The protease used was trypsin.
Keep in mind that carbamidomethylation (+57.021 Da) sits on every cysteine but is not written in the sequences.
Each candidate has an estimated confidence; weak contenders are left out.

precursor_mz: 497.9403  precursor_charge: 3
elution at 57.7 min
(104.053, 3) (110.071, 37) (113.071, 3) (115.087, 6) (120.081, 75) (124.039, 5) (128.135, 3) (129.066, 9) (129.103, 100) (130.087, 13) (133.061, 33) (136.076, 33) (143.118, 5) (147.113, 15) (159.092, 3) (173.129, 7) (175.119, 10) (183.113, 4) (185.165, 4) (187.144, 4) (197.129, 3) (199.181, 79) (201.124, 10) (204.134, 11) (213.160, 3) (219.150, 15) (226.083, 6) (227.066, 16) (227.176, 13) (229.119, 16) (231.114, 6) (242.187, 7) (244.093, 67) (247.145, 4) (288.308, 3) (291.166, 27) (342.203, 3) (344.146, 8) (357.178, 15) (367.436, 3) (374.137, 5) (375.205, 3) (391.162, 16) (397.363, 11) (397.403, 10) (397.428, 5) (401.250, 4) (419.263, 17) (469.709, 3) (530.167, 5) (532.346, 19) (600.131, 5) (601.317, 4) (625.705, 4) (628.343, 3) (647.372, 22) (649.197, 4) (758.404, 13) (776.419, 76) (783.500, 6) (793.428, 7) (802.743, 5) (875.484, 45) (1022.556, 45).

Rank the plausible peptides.
LLDQFVEDLKSGK (0.99)

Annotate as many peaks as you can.
mz,ion
129.103,y1-H2O
199.181,a2
776.419,y7
120.081,immonium F
244.093,int DQ
875.484,y8
1022.556,y9
291.166,y3
647.372,y6
532.346,y5
419.263,y4
391.162,int DQF
229.119,int LD
147.113,y1
219.150,int FV-CO
357.178,int LDQ
758.404,y7-H2O
227.176,b2
130.087,y1-NH3
204.134,y2
201.124,int LD-CO
344.146,int VED
242.187,int LK
401.250,y4-H2O
247.145,int FV
342.203,b3
375.205,int QFV